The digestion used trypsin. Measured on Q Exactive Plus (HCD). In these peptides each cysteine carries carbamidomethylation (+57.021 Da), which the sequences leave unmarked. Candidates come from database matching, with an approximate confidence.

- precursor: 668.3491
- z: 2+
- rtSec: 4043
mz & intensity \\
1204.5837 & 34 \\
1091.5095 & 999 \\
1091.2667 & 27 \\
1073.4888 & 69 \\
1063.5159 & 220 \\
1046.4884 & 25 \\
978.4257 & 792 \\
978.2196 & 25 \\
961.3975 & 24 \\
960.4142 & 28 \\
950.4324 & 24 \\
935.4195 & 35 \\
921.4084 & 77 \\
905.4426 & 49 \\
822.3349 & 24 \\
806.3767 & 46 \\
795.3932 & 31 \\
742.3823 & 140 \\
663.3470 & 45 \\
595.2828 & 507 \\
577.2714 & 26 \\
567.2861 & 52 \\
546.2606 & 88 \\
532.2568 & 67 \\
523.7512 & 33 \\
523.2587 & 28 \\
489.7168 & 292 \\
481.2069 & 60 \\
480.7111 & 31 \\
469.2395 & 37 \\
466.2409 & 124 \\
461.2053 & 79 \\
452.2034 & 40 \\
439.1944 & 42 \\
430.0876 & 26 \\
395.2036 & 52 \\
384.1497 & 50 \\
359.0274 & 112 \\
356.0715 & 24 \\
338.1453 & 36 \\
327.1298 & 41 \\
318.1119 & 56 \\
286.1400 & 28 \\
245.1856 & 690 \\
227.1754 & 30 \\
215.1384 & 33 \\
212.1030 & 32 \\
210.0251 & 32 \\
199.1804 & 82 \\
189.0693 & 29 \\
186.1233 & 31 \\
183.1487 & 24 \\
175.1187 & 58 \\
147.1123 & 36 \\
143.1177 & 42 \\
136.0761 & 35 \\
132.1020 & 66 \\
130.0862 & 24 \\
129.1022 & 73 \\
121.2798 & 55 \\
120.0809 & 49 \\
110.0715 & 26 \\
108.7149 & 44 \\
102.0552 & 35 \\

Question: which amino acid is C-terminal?
That is leucine or isoleucine (L/I).

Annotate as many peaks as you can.
132.1020 [y1], 245.1856 [y2], 395.2036 [b4], 466.2409 [b5], 595.2828 [b6], 806.3767 [b8], 921.4084 [b9], 461.2053 [b9^2], 978.4257 [b10], 489.7168 [b10^2], 1091.5095 [b11], 546.2606 [b11^2], 1204.5837 [b12], 227.1754 [y2-H2O], 577.2714 [b6-H2O], 452.2034 [b9-H2O^2], 960.4142 [b10-H2O], 961.3975 [b10-NH3], 480.7111 [b10-H2O^2], 481.2069 [b10-NH3^2], 1073.4888 [b11-H2O], 129.1022 [a2], 567.2861 [a6], 950.4324 [a10], 1063.5159 [a11], 212.1030 [internal-PN], 286.1400 [internal-DGI], 327.1298 [internal-PND], 338.1453 [internal-HAE], 384.1497 [internal-PNDG], 439.1944 [internal-THAE], 102.0552 [imm(E)], 110.0715 [imm(H)]

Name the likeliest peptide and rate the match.
GVTHAEPNDGIII
How sure: 0.99

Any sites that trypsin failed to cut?
Zero missed sites.